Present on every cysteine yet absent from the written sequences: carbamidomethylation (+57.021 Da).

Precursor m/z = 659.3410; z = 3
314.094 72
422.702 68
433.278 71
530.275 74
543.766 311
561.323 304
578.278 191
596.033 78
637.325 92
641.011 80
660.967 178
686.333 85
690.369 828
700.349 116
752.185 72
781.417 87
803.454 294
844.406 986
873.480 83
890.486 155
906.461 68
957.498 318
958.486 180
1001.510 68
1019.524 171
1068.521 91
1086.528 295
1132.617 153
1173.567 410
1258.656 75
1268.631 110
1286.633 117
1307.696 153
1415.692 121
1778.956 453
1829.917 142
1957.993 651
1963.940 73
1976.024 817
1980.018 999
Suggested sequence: KVDDDLGTIESLEEAK(hib)K [90%]
Calculated mass: 1974.9997 Da
Error: +0.7 ppm
Cleavages seen: 8 of 16
From protein: Myosin-10 (Myh10, Q61879)
Residues: 1379-1395
Species: Mus musculus
Measured neutral mass: 1975.001 Da
Order not shown by the fragments: K1-L6, G7-T8, E14-K16
Annotated peaks:
ion	m/z
b8++	422.702
b10++	543.766
y4	561.323
b11-H2O++	578.278
y11-NH3++	637.325
b6	686.333
y5	690.369
y6	803.454
b8	844.406
y7	890.486
b16-H2O++	906.461
b9	957.498
y8-H2O	1001.510
y8	1019.524
b10-H2O	1068.521
b10	1086.528
y9	1132.617
b11	1173.567
a12	1258.656
b12-H2O	1268.631
b12	1286.633
b13	1415.692
b16	1829.917

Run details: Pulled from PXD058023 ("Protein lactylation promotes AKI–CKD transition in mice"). The specimen is from Mus musculus. The study asks whether protein lactylation drives the transition from acute kidney injury to chronic kidney disease in mice. Severe and moderate ischemic AKI models (35 or 25 min bilateral renal ischemia) were compared, and the lactylome of kidney tissue was profiled over time after injury. Sample details: material: kidney. The digest was prepared with trypsin. Instrument = timsTOF Pro. Charge deconvolution was applied to those fragments whose charge was readable.